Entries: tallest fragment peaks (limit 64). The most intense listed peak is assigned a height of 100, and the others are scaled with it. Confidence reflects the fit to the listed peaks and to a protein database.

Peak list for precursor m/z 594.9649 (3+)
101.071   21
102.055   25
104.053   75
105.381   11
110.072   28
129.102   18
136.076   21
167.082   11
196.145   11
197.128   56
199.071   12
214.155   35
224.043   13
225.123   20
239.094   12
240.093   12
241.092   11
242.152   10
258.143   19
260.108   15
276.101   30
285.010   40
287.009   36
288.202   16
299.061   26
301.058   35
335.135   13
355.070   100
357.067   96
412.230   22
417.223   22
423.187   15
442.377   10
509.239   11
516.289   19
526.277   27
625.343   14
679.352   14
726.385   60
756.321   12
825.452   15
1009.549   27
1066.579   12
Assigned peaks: 412.230 = y3 +HQK; 526.277 = y4 +N; 625.343 = y5 +V; 726.385 = y6 +T; 825.452 = y7 +V; 1009.549 = y9 +PS; 1066.579 = y10 +G; 242.152 = b2 +QL; 129.102 = y1-H2O; 258.143 = y2-NH3; 509.239 = y4-NH3; 225.123 = b2-NH3; 756.321 = b7-H2O; 101.071 = a1; 214.155 = a2; 102.055 = immonium E; 104.053 = immonium M; 110.072 = immonium H
Match: QLESMQGPSVTVNHQK, 0.99
Molecular formula: C74H123N23O26S; Calculated monoisotopic mass: 1781.8730 Da; Share of listed intensity explained: 41%; Bond coverage: 8 of 15; Source protein: 8-amino-7-oxononanoate synthase 1 (kbl, O31777); Neutral mass: 1781.873 Da; Order taken from the database: Q1-L2, E3-Q6, P8-S9, H14-K16

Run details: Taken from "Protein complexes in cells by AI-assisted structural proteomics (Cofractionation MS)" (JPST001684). Sample source (organism): Bacillus subtilis subsp. subtilis str. 168. Sample details: strain: 168. Digestion: trypsin. MS instrument: Q Exactive.